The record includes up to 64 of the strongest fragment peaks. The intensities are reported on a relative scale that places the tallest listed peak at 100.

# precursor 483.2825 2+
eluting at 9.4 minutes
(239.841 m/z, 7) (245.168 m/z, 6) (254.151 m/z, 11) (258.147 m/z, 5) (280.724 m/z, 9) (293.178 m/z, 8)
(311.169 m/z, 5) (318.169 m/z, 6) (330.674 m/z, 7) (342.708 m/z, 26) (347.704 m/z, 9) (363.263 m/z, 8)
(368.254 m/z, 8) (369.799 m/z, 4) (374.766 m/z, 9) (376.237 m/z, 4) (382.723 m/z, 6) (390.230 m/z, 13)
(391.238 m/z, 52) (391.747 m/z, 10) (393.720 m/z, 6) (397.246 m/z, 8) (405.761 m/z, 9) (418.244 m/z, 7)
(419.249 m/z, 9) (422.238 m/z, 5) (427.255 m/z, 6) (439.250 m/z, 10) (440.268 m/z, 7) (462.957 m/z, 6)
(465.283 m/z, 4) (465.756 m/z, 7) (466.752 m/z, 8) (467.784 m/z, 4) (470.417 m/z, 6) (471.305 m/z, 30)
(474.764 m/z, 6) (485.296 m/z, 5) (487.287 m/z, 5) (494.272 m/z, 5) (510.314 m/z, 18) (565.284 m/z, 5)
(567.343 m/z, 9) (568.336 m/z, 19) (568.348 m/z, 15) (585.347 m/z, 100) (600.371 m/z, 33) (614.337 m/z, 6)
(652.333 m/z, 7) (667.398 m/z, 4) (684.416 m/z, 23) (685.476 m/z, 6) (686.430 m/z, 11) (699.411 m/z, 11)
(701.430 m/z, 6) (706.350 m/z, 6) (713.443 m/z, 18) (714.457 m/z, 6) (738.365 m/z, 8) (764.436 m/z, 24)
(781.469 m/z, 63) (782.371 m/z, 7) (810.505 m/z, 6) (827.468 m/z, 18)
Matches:
1. [+42.0106]-AAPVNKAPR - very high
Formula: C42H72N14O12
Calculated monoisotopic mass: 964.5454 Da
Mass error: +5.2 ppm
Explained intensity: 46%
Bond coverage: 4 of 8
Neutral mass: 964.550 Da
Residues whose order the peaks leave open: A1-A2, K6-R9
Assignments: 254.151 -> a3 | 293.178 -> y5^2 | 311.169 -> internal-PVN | 342.708 -> y6^2 | 382.723 -> y7-NH3^2 | 391.238 -> y7^2 | 418.244 -> y8-NH3^2 | 471.305 -> y4 | 474.764 -> precursor-NH3^2 | 585.347 -> y5 | 684.416 -> y6 | 764.436 -> y7-NH3 | 781.469 -> y7

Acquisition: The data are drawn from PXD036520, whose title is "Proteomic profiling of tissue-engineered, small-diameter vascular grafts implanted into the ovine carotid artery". The sample was prepared from Ovis aries. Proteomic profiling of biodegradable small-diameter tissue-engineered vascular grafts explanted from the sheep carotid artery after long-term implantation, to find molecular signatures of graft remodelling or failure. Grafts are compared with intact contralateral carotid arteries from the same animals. enzyme=trypsin. The spectra were recorded on timsTOF Pro.